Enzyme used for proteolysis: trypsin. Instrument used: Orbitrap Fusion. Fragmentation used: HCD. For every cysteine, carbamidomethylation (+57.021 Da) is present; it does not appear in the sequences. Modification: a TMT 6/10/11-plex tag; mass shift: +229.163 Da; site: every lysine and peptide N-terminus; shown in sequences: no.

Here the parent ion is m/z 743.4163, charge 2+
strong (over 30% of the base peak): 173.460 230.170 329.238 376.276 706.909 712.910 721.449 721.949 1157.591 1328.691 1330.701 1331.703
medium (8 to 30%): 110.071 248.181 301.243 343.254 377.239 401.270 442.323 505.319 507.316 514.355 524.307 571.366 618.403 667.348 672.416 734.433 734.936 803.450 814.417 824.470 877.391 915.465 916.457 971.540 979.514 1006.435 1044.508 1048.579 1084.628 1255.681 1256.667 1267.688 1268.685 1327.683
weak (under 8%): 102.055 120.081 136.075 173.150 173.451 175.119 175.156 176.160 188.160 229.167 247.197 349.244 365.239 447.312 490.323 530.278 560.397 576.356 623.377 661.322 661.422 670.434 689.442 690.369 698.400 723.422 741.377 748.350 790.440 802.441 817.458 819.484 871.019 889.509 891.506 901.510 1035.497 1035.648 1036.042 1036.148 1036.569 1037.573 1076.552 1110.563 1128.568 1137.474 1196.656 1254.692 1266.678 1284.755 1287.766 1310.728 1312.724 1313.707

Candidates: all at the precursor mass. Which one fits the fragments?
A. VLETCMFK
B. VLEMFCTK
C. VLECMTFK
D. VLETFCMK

D, sequence VLETFCMK. Looking at matched b and y ions, we get 10 for A, 8 for B, 8 for C and 14 for D.

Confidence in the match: 99%
Ion assignments:
102.055: E immonium
120.081: F immonium
230.170: tag ion
301.243: a1
329.238: b1
376.276: y1
442.323: b2
507.316: y2
571.366: b3
667.348: y3
672.416: b4
814.417: y4
819.484: b5
915.465: y5
979.514: b6
1044.508: y6
1110.563: b7
1157.591: y7